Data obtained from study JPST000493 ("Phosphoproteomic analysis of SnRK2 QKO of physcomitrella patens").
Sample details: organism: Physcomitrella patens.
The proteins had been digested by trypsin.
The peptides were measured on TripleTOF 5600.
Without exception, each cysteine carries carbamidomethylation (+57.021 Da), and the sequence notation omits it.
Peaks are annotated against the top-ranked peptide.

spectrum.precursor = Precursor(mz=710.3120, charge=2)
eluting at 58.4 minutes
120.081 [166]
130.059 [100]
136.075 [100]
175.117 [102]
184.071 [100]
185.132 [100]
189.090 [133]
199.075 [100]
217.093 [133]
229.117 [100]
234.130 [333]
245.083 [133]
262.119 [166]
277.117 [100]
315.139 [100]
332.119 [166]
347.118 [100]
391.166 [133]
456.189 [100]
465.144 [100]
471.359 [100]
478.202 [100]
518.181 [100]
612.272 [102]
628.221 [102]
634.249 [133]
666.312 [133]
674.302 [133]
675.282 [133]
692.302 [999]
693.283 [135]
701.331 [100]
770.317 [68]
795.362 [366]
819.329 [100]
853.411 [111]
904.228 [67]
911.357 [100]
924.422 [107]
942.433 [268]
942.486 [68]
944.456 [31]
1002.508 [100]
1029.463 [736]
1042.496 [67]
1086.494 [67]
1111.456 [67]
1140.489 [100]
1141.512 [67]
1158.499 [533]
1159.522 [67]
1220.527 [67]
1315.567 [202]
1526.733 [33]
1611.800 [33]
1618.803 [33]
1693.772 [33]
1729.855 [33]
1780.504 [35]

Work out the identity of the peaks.
175.117 -> y1 +R, 666.312 -> y5, 795.362 -> y6 +E, 942.433 -> y7 +F, 1029.463 -> y8 +S, 1158.499 -> y9 +E, 262.119 -> b2 +NF, 391.166 -> b3 +E, 478.202 -> b4 +S, 924.422 -> y7-H2O, 1140.489 -> y9-H2O, 120.081 -> Imm-F

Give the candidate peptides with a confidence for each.
NFESFEQFSER, 99%

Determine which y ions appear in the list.
y1, y5, y6, y7, y8 and y9.

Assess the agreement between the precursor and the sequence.
The calculated m/z equals 710.3124; accordingly, the error equals -0.6 ppm.

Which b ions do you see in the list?
b2, b3 and b4.